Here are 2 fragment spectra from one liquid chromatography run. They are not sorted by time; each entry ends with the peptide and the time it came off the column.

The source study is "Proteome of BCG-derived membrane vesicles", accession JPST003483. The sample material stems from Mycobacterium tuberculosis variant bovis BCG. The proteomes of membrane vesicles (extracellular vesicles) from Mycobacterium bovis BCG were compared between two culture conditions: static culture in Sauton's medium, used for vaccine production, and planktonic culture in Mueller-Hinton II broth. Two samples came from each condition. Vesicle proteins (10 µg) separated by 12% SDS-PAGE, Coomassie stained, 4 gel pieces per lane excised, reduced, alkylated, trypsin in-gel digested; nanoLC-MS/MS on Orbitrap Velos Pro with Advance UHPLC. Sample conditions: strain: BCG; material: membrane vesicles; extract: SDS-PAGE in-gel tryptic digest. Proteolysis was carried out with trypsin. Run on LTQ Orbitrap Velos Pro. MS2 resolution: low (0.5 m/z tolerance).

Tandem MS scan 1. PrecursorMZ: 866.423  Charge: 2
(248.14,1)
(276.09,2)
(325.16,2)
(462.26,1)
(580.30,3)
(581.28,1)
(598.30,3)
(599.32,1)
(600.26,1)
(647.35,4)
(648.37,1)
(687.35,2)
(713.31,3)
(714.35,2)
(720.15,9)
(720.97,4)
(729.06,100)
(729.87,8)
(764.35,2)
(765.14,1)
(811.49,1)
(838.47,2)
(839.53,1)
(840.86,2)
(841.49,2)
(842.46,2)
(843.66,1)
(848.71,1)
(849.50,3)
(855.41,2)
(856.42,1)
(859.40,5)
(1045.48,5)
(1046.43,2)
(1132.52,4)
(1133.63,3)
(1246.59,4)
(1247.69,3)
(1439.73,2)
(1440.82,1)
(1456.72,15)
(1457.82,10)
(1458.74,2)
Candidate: [Carbamidomethyl]-FAPLNSWPDNASLDK
Confidence in the match: fairly high
Assigned peaks:
* 248.14 = a2
* 276.09 = b2
* 462.26 = y4
* 600.26 = b5
* 647.35 = y6
* 648.37 = y6 M+1
* 687.35 = b6
* 720.15 = y13-H2O++
* 729.06 = y13++
* 841.49 = y8-H2O
* 842.46 = y8-NH3
* 855.41 = b7-H2O
* 859.40 = y8
* 1045.48 = y9
* 1046.43 = y9 M+1
* 1132.52 = y10
* 1133.63 = y10 M+1
* 1246.59 = y11
* 1247.69 = y11 M+1
* 1456.72 = y13
* 1457.82 = y13 M+1
RT (min): 34.2

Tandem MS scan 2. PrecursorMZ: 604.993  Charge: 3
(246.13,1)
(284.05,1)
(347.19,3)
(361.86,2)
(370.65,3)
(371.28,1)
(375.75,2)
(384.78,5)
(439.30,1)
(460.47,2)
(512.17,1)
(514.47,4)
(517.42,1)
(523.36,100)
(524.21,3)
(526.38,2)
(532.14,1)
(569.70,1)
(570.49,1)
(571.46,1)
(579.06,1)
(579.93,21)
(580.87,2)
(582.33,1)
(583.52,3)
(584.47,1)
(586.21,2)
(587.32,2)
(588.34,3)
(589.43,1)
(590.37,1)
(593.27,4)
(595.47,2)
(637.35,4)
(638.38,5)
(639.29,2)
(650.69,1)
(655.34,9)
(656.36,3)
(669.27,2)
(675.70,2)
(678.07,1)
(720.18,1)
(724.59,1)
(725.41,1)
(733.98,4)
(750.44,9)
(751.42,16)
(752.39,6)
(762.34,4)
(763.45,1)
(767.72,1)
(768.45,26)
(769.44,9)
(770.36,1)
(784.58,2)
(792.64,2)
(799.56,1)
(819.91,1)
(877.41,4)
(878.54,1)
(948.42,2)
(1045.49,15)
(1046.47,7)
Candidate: QKELGVIPADC[Propionamide]QLTAR
Confidence in the match: fairly high
Assigned peaks:
* 347.19 = y3
* 384.78 = b7++
* 523.36 = y9++
* 579.93 = y10++
* 588.34 = y5
* 589.43 = y5 M+1
* 637.35 = b6-H2O
* 638.38 = b6-NH3
* 639.29 = b6-NH3 M+1
* 655.34 = b6
* 656.36 = b6 M+1
* 733.98 = b13++
* 750.44 = b7-H2O
* 751.42 = b7-NH3
* 752.39 = b7-NH3 M+1
* 762.34 = y6
* 763.45 = y6 M+1
* 768.45 = b7
* 769.44 = b7 M+1
* 877.41 = y7
* 878.54 = y7 M+1
* 948.42 = y8
* 1045.49 = y9
* 1046.47 = y9 M+1
RT (min): 28.1